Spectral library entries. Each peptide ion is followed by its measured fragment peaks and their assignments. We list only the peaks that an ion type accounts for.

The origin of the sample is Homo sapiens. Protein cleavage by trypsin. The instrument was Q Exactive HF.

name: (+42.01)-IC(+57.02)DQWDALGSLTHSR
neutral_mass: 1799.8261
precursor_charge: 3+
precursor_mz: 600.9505
peakList:
  110.0714: 11  # Imm-H
  128.1073: 78  # a1
  133.0436: 8  # Imm-C(cam)
  157.1341: 10  # internal-AL-CO
  158.0931: 3  # y1-NH3
  159.0768: 5  # internal-DA-CO
  159.0917: 20  # Imm-W
  171.1137: 5  # internal-LG
  173.1286: 12  # internal-SL-CO
  175.1192: 20  # y1
  183.1142: 4  # internal-SL-H2O
  185.1292: 4  # internal-AL
  187.0723: 5  # internal-DA
  187.1450: 5  # internal-LT-CO
  201.1247: 7  # internal-SL
  215.1406: 5  # internal-LT
  216.0994: 4  # internal-DQ-CO
  240.1364: 4  # internal-LGS-H2O
  244.0939: 16  # internal-DQ
  258.1448: 3  # internal-LGS
  262.1540: 10  # y2
  276.0671: 5  # internal-C(+57.02)D
  288.1381: 9  # a2
  298.1227: 11  # b2-H2O
  302.1140: 6  # internal-WD
  316.1323: 10  # b2
  350.6933: 5  # y6²⁺
  373.1523: 9  # internal-WDA
  379.2038: 7  # y7²⁺
  399.2124: 12  # y3
  404.1249: 10  # internal-C(+57.02)DQ
  413.1488: 6  # b3-H2O
  430.1743: 6  # internal-DQW
  431.1570: 10  # b3
  435.7451: 6  # y8²⁺
  500.2597: 26  # y4
  545.1998: 5  # internal-DQWD
  559.2200: 15  # b4
  613.3488: 10  # y5
  676.8409: 5  # y12-H2O²⁺
  700.3759: 19  # y6
  739.3855: 7  # y7-H2O
  740.3731: 10  # y7-NH3
  745.3032: 6  # b5
  757.3972: 100  # y7
  860.3207: 11  # b6
  870.4830: 30  # y8
  931.3647: 7  # b7
  941.5204: 24  # y9
  1056.5488: 22  # y10
  1242.6171: 10  # y11
Match probability: 90%